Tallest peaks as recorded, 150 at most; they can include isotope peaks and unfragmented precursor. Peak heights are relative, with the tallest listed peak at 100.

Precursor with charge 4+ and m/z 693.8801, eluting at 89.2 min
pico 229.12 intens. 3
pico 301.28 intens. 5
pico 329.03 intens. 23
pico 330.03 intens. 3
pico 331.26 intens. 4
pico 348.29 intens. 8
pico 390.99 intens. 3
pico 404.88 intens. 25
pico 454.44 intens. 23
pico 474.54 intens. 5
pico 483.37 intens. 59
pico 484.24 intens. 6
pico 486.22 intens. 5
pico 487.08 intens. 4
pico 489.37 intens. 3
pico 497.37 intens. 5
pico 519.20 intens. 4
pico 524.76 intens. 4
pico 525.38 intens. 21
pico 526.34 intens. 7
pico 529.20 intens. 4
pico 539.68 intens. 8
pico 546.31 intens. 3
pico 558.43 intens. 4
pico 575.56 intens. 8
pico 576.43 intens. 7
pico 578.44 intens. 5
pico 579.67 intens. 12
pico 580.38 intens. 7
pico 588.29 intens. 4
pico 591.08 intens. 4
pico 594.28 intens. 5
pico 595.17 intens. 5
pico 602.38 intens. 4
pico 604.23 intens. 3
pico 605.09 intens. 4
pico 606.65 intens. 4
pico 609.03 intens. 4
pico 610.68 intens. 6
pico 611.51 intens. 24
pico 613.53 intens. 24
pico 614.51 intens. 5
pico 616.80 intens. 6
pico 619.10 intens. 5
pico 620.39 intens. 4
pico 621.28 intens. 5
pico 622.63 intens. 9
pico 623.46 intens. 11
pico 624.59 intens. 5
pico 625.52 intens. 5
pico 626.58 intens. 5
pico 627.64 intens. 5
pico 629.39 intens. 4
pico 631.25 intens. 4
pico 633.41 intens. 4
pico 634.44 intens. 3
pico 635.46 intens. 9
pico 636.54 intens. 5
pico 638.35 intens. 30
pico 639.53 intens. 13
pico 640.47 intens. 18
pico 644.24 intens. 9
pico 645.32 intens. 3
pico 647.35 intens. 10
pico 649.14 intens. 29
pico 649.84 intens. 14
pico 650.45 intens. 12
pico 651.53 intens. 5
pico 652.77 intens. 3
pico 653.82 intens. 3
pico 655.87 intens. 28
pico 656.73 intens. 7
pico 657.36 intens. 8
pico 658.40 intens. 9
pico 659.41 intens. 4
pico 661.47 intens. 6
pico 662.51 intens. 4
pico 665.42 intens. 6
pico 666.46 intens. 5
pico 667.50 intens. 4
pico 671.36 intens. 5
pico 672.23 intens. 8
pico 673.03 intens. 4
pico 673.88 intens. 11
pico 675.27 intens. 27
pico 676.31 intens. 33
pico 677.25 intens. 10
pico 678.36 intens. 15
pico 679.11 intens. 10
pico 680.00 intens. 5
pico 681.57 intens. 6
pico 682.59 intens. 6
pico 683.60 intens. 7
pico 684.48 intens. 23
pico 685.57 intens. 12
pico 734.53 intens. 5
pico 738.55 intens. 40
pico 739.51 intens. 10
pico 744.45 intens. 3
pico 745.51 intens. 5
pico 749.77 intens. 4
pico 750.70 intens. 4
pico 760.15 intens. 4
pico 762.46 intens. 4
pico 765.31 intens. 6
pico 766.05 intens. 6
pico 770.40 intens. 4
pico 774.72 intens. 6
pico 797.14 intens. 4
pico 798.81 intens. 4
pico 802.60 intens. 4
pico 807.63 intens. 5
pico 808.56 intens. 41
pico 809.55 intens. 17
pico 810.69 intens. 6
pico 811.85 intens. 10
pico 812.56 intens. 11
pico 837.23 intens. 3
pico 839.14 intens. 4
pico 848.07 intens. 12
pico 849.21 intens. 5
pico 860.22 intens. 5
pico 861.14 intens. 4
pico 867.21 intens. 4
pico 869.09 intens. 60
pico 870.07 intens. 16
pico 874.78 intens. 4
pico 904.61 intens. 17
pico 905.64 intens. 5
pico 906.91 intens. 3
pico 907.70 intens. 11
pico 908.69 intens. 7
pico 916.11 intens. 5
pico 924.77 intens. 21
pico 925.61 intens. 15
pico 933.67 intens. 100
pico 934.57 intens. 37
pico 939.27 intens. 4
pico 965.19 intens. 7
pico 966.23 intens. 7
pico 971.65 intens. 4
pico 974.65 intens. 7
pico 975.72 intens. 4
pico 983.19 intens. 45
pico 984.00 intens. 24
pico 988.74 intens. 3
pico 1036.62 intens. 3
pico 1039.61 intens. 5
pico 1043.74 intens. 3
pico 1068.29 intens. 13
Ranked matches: {"(tmt)-VPVLGIVENM(ox)SYFIPPDLPDRR": "99%"}
Modified residues: a TMT 6/10/11-plex tag on the N-terminus and oxidation on M10
Elemental formula: C124[13C]4H203N30[15N]O35S
Precursor mass error: +1.1 ppm
Intensity explained: 38%
Source protein: Iron-sulfur cluster carrier protein (Synpcc7942_1105, Q31P84)
Position in protein: 263-284
Order not shown by the fragments: V1-V3, G5-I6, S11-Y12, P15-D20
Peak labels: b(1) or y(5)(2+) (329.03); y(2) (331.26); y(8)(2+) (483.37); b(3) (525.38); b(3) isotope (526.34); y(10)(2+) (613.53); b(4) (638.35); b(4) isotope (639.53); y(16)(3+) (655.87); y(12)(2+) (738.55); b(6) (808.56); b(6) isotope (809.55); y(13)(2+) (811.85); b(13)(2+) (848.07); y(14)(2+) (869.09); b(14)(2+) (904.61); b(7) (907.70); b(7) isotope (908.69); y(15)(2+) (933.67); y(16)(2+) (983.19); b(8) (1036.62); y(18)(2+) (1068.29)

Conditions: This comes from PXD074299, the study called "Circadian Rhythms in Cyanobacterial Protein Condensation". Taxon: Synechococcus elongatus PCC 7942 = FACHB-805. Pellet and supernatant proteins chloroform-methanol extracted, trypsin digested, TMT labelled and fractionated; nano C18 Reprosil column, 180 min ACN gradient, Orbitrap Fusion Lumos DDA top20 HCD. Protein digestion was performed with trypsin. The measurements used Orbitrap Fusion Lumos as the mass spectrometer and CID for fragmentation. Low-resolution MS/MS; allow 0.5 m/z on fragment masses.